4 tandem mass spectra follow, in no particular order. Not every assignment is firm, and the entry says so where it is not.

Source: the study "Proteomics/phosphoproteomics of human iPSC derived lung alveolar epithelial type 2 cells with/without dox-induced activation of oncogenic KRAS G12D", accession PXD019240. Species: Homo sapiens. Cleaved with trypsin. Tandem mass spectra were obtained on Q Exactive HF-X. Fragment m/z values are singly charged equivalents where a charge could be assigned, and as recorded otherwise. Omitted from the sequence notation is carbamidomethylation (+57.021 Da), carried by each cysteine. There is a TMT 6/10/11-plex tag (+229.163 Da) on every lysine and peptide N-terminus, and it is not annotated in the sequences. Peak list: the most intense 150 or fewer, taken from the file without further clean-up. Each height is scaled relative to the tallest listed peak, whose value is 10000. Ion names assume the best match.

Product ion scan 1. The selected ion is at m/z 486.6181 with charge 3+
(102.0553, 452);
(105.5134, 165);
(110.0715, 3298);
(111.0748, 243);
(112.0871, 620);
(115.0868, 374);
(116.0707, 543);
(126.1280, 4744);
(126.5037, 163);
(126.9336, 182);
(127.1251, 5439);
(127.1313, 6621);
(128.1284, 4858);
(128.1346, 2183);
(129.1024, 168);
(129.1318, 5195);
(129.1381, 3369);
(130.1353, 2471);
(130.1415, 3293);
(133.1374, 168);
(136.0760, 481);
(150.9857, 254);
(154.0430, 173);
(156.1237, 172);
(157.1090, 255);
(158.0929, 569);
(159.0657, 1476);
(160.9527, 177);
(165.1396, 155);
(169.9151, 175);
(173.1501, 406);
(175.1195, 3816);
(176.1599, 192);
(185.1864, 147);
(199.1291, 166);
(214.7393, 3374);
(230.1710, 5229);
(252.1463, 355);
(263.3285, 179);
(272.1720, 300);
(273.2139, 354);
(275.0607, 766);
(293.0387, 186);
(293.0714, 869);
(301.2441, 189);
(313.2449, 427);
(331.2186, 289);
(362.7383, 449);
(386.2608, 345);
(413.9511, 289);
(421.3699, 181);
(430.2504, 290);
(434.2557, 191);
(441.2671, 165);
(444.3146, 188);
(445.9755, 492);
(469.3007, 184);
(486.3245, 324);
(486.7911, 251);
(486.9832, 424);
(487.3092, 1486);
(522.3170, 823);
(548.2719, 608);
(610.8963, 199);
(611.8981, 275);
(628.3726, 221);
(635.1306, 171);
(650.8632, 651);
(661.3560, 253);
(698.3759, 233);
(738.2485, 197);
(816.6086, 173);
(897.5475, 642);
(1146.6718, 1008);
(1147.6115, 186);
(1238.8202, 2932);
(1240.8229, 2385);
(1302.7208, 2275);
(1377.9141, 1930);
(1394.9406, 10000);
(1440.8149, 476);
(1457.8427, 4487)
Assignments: 175.1195 y1 +R, 331.2186 b1 +T, 548.2719 b3 +GC, 661.3560 b4 +I, 1146.6718 b7 +GAK, 157.1090 y1-H2O, 158.0929 y1-NH3, 1457.8427 precursor, 110.0715 imm(H), 112.0871 imm(R-NH3), 230.1710 cleaved tag, 126.1280 tag reporter, 127.1251 tag reporter, 127.1313 tag reporter, 128.1284 tag reporter, 128.1346 tag reporter, 129.1318 tag reporter, 129.1381 tag reporter, 130.1353 tag reporter, 130.1415 tag reporter, 111.0748 imm(H) 13C
Candidate: TGCIGAKHR, 60%
Precursor neutral mass: 1456.832 Da

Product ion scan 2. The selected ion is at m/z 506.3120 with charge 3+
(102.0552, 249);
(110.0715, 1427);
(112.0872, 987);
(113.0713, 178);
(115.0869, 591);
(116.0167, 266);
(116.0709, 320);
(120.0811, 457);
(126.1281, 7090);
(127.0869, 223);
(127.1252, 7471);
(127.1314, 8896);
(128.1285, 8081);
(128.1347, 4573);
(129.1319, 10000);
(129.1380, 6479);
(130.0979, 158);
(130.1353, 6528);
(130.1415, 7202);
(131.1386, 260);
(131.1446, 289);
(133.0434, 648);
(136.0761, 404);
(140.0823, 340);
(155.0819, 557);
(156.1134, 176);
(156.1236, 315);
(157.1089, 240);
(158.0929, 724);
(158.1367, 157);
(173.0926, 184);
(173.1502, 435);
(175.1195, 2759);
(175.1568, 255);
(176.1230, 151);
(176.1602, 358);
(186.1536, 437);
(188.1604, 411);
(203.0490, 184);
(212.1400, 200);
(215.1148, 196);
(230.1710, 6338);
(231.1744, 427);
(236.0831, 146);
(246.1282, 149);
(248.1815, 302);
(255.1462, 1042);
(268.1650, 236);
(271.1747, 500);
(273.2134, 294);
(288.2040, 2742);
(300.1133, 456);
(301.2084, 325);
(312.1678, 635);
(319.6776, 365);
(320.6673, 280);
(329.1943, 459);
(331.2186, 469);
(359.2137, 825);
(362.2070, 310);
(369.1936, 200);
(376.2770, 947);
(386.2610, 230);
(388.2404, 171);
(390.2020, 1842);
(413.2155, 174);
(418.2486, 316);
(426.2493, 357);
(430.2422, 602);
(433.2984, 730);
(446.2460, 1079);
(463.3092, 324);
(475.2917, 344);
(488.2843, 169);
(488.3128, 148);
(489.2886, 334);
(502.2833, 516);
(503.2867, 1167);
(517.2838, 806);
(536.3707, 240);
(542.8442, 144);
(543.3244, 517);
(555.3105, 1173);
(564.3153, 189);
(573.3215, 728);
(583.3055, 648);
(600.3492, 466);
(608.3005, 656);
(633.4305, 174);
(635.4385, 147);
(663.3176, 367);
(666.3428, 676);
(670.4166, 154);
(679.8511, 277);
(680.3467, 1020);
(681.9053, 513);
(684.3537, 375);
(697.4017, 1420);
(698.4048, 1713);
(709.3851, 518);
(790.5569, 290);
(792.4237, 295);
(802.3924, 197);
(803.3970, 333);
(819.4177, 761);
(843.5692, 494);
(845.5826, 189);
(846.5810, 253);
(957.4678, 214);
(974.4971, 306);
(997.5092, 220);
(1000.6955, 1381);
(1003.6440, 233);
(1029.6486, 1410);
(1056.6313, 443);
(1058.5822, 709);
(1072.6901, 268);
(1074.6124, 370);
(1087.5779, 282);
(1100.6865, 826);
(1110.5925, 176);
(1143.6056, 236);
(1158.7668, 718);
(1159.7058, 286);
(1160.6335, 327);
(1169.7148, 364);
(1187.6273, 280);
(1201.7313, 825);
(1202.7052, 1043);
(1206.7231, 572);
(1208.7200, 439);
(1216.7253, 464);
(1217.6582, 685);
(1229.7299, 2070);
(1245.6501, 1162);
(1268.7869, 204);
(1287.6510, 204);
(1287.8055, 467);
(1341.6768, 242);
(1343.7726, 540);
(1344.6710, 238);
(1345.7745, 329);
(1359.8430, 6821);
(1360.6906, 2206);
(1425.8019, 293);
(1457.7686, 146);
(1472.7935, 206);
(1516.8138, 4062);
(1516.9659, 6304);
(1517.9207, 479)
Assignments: 175.1195 y1 +R, 288.2040 y2 +I, 488.2843 y4 +AE, 1216.7253 y9, 301.2084 b1 +A, 388.2404 b2 +S, 502.2833 b3 +N, 573.3215 b4 +A, 1029.6486 b6 +VK, 1100.6865 b7 +A, 1229.7299 b8 +E, 157.1089 y1-H2O, 158.0929 y1-NH3, 271.1747 y2-NH3, 600.3492 y9-NH3++, 555.3105 b4-H2O, 273.2134 a1, 1072.6901 a7, 1201.7313 a8, 102.0552 imm(E), 112.0872 imm(R-NH3), 230.1710 cleaved tag, 126.1281 tag reporter, 127.1252 tag reporter, 127.1314 tag reporter, 128.1285 tag reporter, 128.1347 tag reporter, 129.1319 tag reporter, 129.1380 tag reporter, 130.1353 tag reporter, 130.1415 tag reporter, 131.1386 tag reporter, 131.1446 tag reporter, 176.1230 y1 13C, 231.1744 cleaved tag 13C
Candidate: ASNAVKAEIR, 90%
Theoretical neutral mass: 1515.9139 Da | Error: +0.2 ppm | Explained intensity: 57% | Backbone bonds with an ion: 8 of 9 | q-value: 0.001 | Protein match: Serine/threonine-protein phosphatase 2A 65 kDa regulatory subunit A beta isoform (PPP2R1B, P30154) | Location: 170-179 | Taxon: Homo sapiens | Precursor neutral mass: 1515.914 Da

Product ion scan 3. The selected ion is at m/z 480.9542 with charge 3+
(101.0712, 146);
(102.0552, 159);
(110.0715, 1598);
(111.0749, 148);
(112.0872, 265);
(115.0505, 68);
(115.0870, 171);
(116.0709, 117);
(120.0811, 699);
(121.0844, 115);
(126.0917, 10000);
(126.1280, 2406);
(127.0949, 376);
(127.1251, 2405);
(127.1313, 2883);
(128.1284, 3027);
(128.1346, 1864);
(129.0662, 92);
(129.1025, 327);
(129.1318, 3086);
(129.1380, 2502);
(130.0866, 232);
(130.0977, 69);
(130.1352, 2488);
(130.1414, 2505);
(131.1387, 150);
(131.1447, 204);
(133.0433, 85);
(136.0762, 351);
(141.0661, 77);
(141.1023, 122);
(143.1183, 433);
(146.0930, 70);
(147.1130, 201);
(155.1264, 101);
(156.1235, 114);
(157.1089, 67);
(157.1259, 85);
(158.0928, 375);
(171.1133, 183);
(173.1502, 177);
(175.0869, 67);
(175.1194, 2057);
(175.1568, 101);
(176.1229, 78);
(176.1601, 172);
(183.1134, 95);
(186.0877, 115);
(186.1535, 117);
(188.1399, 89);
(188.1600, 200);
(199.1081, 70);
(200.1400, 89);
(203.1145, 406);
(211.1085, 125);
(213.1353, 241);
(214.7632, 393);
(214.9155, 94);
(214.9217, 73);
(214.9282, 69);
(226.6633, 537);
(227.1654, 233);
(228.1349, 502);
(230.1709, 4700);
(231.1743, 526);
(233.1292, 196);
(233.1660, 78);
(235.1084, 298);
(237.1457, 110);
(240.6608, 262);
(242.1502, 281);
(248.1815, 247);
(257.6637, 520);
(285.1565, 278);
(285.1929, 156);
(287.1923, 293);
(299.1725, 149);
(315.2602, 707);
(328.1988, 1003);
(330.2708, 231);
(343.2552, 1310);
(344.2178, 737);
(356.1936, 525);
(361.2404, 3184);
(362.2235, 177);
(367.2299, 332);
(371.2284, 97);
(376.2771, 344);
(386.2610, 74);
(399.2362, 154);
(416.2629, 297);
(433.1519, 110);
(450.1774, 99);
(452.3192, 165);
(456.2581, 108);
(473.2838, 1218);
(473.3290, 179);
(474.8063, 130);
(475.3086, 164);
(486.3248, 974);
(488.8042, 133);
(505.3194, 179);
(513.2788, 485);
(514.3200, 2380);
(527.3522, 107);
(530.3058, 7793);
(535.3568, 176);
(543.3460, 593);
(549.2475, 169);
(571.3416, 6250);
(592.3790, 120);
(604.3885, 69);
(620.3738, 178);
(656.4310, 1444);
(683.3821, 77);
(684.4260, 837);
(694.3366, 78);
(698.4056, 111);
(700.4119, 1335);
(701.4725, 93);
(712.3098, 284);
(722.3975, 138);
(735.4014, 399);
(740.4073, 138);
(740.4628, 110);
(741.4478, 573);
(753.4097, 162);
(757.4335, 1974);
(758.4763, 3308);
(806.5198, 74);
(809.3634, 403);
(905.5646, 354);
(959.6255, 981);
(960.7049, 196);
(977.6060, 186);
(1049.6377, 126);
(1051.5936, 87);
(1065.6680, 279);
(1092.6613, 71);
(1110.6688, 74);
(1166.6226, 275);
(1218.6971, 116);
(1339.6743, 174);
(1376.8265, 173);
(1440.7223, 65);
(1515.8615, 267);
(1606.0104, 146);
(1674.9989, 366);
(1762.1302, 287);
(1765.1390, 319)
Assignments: -
Candidate: unassigned
Precursor neutral mass: 1439.841 Da

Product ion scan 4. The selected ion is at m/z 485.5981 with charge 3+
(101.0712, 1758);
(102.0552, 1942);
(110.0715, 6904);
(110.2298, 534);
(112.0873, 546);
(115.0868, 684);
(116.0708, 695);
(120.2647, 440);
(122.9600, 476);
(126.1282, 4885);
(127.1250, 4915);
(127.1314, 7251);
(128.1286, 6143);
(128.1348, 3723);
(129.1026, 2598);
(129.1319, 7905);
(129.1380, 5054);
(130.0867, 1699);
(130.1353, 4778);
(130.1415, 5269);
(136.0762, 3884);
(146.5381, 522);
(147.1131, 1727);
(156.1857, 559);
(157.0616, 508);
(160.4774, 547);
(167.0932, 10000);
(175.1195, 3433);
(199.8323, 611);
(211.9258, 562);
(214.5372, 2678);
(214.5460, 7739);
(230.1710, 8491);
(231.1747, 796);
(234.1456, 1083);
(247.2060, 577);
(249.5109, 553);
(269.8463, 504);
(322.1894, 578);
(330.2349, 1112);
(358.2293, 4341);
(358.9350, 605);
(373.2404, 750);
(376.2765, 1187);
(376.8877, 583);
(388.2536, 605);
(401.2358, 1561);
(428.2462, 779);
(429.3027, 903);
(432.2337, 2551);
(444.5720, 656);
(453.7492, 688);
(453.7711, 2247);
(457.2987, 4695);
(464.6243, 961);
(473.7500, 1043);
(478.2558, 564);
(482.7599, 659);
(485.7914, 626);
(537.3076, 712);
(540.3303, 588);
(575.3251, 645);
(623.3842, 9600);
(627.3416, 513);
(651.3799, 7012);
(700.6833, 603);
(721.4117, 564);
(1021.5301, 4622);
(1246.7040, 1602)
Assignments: -
Candidate: no peptide assigned
Precursor neutral mass: 1453.772 Da